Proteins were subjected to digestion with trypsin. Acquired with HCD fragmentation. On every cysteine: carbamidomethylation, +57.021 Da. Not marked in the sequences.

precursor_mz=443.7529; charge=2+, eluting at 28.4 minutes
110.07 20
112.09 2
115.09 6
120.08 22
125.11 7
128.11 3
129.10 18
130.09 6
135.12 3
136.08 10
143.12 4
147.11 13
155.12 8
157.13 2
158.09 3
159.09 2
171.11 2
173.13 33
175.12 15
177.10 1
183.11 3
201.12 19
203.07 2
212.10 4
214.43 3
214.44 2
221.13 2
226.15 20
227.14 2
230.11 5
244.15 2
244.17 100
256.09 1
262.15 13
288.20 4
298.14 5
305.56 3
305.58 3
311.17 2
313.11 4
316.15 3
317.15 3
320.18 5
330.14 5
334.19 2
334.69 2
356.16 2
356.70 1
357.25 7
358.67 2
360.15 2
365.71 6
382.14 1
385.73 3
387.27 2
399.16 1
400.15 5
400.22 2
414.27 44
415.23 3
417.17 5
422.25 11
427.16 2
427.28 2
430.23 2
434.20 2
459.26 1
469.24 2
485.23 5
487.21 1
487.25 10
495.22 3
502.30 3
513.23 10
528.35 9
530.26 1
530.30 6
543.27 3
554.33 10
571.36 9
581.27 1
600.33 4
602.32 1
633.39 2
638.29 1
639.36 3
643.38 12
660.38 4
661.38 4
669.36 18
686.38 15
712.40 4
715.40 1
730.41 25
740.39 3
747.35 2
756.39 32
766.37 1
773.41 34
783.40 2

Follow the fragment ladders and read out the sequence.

A neutral mass of 885.491 Da follows from the precursor at m/z 443.7529 with charge 2+.

Beginning at water plus a proton (19.018), read the y ions from the C-terminus:
y1 147.11: +128.09 = K
y2 244.17: +97.06 = P
y3 357.25: +113.08 = L/I
y4 414.27: +57.02 = G
y5 571.36: +157.09 = R(+0.98)
y6 686.38: +115.02 = D
y7 773.41: +87.03 = S
Beyond the last y ion, up to the whole peptide (MH+): 113.09 = L/I

b ions: N-terminus first, starting mass one proton (1.007):
b2 201.12: +200.11 = maybe L/I + S, or T + V; order not shown
b3 316.15: +115.03 = D
b5 530.26: +214.11 = maybe D + V; order not shown
b7 740.39: +210.13 = maybe L/I + P; order not shown
What remains between the final b ion and the whole peptide (MH+, less water)? 128.10 = K

The peptide comes out as LSDR[Deamidated]GLPK, calculated mass 885.492 Da. Note that the steps do not separate L from I.

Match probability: 90%
Peak identities: y1 147.11 | y2 244.17 | y3 357.25 | y4 414.27 | y5 571.36 | y6 686.38 | y7 773.41 | b2 201.12 | b3 316.15 | b5 530.26 | b7 740.39 | y1-H2O 129.10 | y1-NH3 130.09 | y2-H2O 226.15 | y2-NH3 227.14 | y5-NH3 554.33 | y6-NH3 669.36 | y7-NH3 756.39 | b2-H2O 183.11 | b3-H2O 298.14 | b5-NH3 513.23 | a2 173.13 | a7 712.40 | int GL-CO 143.12 | int GL 171.11 | int SD 203.07 | int DR[Deamidated]G 330.14 | int SDR[Deamidated] 360.15 | int SDR[Deamidated]G 417.17